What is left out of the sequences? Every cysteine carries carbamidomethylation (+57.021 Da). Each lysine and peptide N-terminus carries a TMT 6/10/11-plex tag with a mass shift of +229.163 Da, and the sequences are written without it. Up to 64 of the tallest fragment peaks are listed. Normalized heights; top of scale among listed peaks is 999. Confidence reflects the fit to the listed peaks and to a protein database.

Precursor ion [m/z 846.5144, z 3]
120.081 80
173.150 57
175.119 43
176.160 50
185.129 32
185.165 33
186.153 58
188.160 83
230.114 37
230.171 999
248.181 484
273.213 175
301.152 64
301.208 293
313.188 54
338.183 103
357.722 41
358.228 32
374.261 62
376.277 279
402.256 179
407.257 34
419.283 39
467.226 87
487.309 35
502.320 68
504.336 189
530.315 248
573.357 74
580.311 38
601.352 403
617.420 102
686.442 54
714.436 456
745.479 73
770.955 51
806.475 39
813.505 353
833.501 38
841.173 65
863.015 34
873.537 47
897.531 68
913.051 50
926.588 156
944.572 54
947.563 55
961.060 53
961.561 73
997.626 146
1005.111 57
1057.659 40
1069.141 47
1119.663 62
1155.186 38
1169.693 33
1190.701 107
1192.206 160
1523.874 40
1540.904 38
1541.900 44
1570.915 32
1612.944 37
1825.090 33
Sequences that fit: {"ATQALVLAPTRELAQQIQK": "99%"}
Mods: only the fixed ones
Mass error: +4.2 ppm
Cleavages seen: 15 of 18
Organism: Mus musculus
Precursor neutral mass: 2536.521 Da
Stretches of unproven order: P9-E12
Fragment annotation:
| m/z | ion |
|---|---|
| 376.277 | y1 |
| 504.336 | y2 |
| 617.420 | y3 |
| 745.479 | y4 |
| 873.537 | y5 |
| 944.572 | y6 |
| 1057.659 | y7 |
| 1540.904 | y11 |
| 770.955 | y11++ |
| 806.475 | y12++ |
| 863.015 | y13++ |
| 301.208 | b1 |
| 402.256 | b2 |
| 530.315 | b3 |
| 601.352 | b4 |
| 714.436 | b5 |
| 813.505 | b6 |
| 926.588 | b7 |
| 997.626 | b8 |
| 961.060 | b16++ |
| 487.309 | y2-NH3 |
| 1523.874 | y11-NH3 |
| 273.213 | a1 |
| 374.261 | a2 |
| 502.320 | a3 |
| 573.357 | a4 |
| 686.442 | a5 |
| 185.129 | int(AL) |
| 230.114 | int(TQ) |
| 301.152 | int(TQA) |
| 313.188 | int(QAL) |
| 230.171 | whole tag |
| 961.561 | b16++ 13C |
| 1541.900 | y11 13C |

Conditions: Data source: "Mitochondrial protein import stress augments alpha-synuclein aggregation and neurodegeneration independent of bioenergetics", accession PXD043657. The sample under study is from Mus musculus. The peptides come from proteins digested with trypsin. Tandem mass spectra were obtained on Orbitrap Fusion Lumos.